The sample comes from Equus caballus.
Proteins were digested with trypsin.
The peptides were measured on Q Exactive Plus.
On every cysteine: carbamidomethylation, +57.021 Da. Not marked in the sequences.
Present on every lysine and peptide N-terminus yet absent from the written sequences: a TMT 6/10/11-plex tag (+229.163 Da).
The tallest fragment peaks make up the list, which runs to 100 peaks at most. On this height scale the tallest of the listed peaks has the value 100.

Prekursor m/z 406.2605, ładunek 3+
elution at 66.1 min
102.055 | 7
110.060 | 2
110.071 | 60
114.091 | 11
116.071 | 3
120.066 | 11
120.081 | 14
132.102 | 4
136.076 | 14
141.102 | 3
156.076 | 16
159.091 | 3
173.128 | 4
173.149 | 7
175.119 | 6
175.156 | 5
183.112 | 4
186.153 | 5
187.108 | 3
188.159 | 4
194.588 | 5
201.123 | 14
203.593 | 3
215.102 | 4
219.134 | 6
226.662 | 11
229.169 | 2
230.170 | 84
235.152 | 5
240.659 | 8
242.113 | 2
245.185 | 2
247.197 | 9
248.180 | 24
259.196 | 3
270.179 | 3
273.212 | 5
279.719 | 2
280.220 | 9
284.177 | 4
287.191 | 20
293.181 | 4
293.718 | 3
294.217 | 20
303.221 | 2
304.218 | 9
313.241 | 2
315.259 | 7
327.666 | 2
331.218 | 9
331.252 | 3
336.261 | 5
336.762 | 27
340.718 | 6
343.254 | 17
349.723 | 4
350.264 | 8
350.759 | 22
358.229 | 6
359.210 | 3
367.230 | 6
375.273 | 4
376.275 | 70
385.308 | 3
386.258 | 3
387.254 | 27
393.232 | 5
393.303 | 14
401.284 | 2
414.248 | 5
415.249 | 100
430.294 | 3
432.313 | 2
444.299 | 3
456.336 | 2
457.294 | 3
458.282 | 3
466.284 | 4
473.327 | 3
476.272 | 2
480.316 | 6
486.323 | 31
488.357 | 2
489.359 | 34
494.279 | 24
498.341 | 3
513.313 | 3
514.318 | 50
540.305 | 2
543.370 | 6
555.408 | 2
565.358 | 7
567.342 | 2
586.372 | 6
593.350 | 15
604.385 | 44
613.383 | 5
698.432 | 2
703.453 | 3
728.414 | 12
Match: GQVVDLK
How sure: 0.99
Mods: only the fixed ones
Theoretical neutral mass: 1215.7593 Da
Precursor mass error: +0.3 ppm
Explained intensity: 45%
Backbone bonds with an ion: 6 of 6
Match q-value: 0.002
Cleavage: one end was not made by the enzyme
Fragment matches: cleaved tag = 230.17; y2²⁺ = 245.19; a1 = 259.20; b1 = 287.19; y1 = 376.28; a2 = 387.25; b2 = 415.25; a3 = 486.32; y2 = 489.36; b3 = 514.32; y3-H2O = 586.37; y3 = 604.39; b4 = 613.38; y4 = 703.45; b5 = 728.41